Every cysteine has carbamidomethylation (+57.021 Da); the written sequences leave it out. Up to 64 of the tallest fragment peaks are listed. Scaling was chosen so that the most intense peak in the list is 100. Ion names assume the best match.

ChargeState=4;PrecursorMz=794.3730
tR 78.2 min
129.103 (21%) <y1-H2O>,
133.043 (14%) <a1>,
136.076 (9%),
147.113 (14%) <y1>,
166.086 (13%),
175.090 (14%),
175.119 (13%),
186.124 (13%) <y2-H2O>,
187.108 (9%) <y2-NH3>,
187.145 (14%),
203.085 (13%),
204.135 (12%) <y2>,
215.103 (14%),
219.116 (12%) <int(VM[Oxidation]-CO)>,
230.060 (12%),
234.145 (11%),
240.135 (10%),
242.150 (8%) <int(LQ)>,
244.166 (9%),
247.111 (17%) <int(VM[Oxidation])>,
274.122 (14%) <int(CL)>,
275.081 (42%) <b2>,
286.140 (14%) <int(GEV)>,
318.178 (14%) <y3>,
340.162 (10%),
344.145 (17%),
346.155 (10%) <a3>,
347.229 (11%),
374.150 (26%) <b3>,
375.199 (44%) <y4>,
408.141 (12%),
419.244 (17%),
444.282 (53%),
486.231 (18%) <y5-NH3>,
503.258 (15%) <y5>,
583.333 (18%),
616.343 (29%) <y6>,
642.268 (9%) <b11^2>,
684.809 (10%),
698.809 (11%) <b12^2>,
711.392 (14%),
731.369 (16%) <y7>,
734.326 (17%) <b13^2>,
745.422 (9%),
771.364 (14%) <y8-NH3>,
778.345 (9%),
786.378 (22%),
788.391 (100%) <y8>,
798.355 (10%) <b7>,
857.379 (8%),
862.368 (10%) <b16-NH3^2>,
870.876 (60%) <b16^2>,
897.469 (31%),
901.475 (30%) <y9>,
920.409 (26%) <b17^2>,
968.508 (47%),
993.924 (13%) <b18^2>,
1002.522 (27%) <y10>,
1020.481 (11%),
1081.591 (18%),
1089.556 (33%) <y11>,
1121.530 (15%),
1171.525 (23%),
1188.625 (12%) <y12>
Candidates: {"CNVSSLHTSHCLASGEVM[Oxidation]VSTLGDLQGNGK": 0.99}
Calculated mass: 3173.4540 Da
Mass error: +2.8 ppm
Matched intensity: 60%
Bond coverage: 20 of 29
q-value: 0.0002
Observed mass: 3173.463 Da
Stretches of unproven order: C1-N2, S4-H7, T8-C11, S14-E16

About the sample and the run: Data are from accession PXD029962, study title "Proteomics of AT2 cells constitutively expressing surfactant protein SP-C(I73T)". Sample species: Mus musculus. Digested with trypsin. Acquisition: HCD on Q Exactive HF.